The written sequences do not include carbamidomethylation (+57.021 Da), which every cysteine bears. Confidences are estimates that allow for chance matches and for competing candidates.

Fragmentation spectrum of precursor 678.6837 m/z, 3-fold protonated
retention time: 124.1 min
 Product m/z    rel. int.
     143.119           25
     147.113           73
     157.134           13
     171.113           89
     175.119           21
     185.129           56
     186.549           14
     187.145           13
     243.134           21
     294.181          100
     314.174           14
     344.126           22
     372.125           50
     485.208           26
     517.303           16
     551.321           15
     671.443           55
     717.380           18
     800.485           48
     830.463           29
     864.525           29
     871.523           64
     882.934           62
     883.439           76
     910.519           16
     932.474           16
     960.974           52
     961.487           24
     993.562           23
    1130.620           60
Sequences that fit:
1. LGVGDEFWHESIIGSIFK (very strong)
Elemental formula: C96H140N22O27; Theoretical neutral mass: 2033.0258 Da; Precursor mass error: +1.7 ppm; Source protein: 4-hydroxyproline 2-epimerase (hypF, A1BBM5); Location: 270-287; Neutral mass: 2033.029 Da
Ion assignments: a2 at 143.119 | y1 at 147.113 | b2 at 171.113 | y2 at 294.181 | y5 at 551.321 | y8 at 864.525 | y15^2 at 882.934 | y15^2+i at 883.439 | y16^2 at 932.474 | y17^2 at 960.974 | y9 at 993.562 | y10 at 1130.620

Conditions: Source species: Paracoccus denitrificans PD1222. Recorded for this sample: strain: PD1222; material: cells; time: mid-exponential phase; extract: SDS lysate, tryptic peptides (SP3). Peptides were generated by digestion with trypsin. The measurements were made on Q Exactive.